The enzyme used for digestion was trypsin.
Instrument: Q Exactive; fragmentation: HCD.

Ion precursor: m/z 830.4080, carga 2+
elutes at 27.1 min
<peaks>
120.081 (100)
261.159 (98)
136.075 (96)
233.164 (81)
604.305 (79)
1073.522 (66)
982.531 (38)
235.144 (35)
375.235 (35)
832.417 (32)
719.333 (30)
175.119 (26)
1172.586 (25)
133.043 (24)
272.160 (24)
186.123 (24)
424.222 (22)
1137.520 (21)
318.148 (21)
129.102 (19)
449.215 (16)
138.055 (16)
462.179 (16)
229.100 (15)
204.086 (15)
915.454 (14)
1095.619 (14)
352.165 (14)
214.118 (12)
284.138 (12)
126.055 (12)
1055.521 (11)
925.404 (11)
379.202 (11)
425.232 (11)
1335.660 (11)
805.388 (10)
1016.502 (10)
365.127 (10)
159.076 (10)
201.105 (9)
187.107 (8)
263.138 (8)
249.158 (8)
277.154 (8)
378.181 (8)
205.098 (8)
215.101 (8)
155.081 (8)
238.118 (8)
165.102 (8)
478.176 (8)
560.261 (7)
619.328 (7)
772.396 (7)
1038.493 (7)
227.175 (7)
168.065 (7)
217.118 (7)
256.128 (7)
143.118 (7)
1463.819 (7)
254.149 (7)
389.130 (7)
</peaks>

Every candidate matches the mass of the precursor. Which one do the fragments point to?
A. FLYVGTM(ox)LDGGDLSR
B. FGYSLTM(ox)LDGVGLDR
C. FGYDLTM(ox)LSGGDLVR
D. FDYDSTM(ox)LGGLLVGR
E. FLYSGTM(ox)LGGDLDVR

A
Matched b and y ions stand at 8 for A, 2 for B, 2 for C, 1 for D and 3 for E.

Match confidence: almost certain, 99%
Assignments: imm(F) at 120.081, imm(Y) at 136.075, GT internal at 159.076, y1 at 175.119, a2 at 233.164, YV-28 internal at 235.144, LY-28 internal at 249.158, b2 at 261.159, YV internal at 263.138, LY internal at 277.154, y3 at 375.235, b3 at 424.222, y11-18^2 at 560.261, y6 at 604.305, y7 at 719.333, y8 at 832.417, y9-64 at 915.454, y10-64 at 1016.502, b9-18 at 1038.493, y11-64 at 1073.522, y11 at 1137.520, y12-64 at 1172.586, y13-64 at 1335.660